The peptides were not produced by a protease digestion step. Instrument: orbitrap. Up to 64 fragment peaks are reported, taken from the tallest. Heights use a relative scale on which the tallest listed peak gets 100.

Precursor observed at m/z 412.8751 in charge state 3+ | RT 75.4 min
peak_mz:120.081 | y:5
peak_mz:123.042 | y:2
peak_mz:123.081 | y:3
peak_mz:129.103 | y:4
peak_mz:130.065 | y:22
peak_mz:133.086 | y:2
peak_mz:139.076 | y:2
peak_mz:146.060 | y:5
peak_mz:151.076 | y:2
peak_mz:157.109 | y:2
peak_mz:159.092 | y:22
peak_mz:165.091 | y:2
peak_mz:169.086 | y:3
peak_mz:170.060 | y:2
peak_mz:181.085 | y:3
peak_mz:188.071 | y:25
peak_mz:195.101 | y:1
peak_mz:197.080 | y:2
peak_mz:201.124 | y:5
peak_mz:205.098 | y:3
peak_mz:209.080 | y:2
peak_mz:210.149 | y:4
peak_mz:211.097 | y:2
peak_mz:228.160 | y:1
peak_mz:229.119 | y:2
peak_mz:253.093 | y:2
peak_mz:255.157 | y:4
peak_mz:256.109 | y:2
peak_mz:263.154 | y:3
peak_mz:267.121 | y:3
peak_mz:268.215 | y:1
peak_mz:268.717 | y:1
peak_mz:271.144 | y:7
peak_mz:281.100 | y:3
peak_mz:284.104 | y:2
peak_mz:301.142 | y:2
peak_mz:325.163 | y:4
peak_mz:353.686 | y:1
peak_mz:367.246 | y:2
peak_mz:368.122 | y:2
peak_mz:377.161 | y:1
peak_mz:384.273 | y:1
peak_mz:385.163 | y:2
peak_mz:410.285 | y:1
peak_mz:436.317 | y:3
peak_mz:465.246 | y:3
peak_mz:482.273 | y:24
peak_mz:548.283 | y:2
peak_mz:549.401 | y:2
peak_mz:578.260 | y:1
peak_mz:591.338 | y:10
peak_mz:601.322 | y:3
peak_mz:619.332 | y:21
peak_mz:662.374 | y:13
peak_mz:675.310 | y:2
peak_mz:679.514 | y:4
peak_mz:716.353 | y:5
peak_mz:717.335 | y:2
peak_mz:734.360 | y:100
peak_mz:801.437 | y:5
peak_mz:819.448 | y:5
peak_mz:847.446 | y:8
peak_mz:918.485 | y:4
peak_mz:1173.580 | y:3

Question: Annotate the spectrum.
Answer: y1 = 205.098, b3 = 367.246, b4 = 482.273, b5 = 619.332, b6 = 734.360, b7 = 847.446, b8 = 918.485, b4-NH3 = 465.246, b5-H2O = 601.322, b6-H2O = 716.353, b6-NH3 = 717.335, a5 = 591.338, a7 = 819.448, int. ID-CO = 201.124, int. ID = 229.119, int. DH = 253.093, int. DHD = 368.122, int. PIDHD = 578.260, imm(W) = 159.092

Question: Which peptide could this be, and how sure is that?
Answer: RPIDHDLANW - 99%